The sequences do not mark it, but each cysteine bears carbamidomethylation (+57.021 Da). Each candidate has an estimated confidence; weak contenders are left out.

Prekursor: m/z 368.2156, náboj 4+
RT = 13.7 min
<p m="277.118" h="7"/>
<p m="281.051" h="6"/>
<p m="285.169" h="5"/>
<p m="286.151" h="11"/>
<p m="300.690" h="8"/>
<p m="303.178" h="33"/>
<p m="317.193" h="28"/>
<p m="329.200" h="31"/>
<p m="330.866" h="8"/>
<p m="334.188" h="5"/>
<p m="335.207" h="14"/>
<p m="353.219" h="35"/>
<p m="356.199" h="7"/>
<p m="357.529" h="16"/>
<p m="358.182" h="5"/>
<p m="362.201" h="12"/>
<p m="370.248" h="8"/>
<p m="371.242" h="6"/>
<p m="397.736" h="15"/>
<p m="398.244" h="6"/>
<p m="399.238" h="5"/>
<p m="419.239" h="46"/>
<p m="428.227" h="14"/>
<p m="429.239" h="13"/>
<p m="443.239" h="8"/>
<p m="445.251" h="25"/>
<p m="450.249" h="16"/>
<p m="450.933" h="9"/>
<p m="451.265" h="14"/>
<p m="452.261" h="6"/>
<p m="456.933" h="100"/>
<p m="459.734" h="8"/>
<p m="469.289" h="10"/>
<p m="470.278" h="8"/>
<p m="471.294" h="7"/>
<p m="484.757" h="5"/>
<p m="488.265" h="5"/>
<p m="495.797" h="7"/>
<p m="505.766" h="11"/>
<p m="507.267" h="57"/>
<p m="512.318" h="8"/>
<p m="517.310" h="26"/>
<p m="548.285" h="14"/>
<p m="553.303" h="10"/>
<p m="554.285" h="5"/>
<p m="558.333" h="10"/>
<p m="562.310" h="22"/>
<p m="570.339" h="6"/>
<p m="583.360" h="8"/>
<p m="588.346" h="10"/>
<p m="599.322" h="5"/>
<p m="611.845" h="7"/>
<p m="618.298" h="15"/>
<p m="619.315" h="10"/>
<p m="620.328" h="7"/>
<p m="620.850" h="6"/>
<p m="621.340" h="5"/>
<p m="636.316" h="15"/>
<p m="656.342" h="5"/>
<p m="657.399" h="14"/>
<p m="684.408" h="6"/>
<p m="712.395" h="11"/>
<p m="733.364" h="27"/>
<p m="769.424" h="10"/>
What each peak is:
mz,ion
300.690,y5++
657.399,y6 +G
329.200,y6++
429.239,y8++ +AE
419.239,y11+++ +RIE
456.933,y12+++ +L
371.242,b3 +TLR
684.408,b6 +IEA
769.424,y7-NH3
484.757,y9-H2O++
334.188,b6-NH3++
399.238,internal-RIE
512.318,internal-LRIE
Peptide matches:
- TLRIEAEGPKEVK, probability 0.90
Molecular formula: C64H112N18O21
Monoisotopic mass: 1468.8249 Da
Share of listed intensity explained: 29%
Cleavages seen: 7 of 12
Taxon: Myxococcus xanthus
Residues whose order the peaks leave open: I4-E5, P9-K13
Likely interfering peptide: QKLPEGFQR (3+, m/z 368.20): y2 303.178, b3 370.248, y3 450.249, y4 507.267, y6 733.364

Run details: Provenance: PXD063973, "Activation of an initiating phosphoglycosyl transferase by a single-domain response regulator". The biological material was derived from Myxococcus xanthus DK 1622. Experimental condition: strain: DK1622 background; material: cells. Proteins were digested with trypsin. Fragmentation by HCD; spectra measured on Orbitrap Exploris 480.